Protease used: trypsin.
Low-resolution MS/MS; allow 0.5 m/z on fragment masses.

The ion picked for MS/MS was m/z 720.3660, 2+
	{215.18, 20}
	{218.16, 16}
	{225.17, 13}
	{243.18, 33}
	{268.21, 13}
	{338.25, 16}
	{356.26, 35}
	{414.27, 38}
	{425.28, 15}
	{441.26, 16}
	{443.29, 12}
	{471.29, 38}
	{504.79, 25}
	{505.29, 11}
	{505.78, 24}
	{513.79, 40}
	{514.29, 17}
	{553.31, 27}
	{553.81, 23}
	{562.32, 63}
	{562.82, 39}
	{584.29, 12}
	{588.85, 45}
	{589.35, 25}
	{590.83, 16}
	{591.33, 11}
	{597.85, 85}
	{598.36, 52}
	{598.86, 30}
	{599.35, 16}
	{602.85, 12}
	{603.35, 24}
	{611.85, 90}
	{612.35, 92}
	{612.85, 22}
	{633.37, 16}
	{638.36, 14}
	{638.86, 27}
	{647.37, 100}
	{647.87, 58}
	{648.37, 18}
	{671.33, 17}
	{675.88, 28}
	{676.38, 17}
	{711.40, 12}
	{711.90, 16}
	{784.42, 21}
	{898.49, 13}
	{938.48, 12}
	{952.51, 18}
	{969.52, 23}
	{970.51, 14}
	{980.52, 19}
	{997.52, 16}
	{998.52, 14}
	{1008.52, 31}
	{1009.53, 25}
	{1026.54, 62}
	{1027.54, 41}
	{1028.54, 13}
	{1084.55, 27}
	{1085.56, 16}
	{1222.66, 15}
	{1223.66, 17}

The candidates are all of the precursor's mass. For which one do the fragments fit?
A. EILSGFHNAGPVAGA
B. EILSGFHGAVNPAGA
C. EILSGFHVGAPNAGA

Candidate A. b and y ions matched: 19 for A, 14 for B and 13 for C.

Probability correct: 0.99
Explained peaks: 218.16 -> y3; 414.27 -> y5; 471.29 -> y6; 997.52 -> y11; 1084.55 -> y12; 243.18 -> b2; 356.26 -> b3; 443.29 -> b4; 647.37 -> b6; 784.42 -> b7; 898.49 -> b8; 969.52 -> b9; 1026.54 -> b10; 513.79 -> b10++; 562.32 -> b11++; 1222.66 -> b12; 611.85 -> b12++; 675.88 -> b14++; 980.52 -> y11-NH3; 225.17 -> b2-H2O; 338.25 -> b3-H2O; 425.28 -> b4-H2O; 952.51 -> b9-NH3; 1008.52 -> b10-H2O; 215.18 -> a2; 711.40 -> precursor-H2O++; 970.51 -> b9 isotope; 1027.54 -> b10 isotope; 1085.56 -> y12 isotope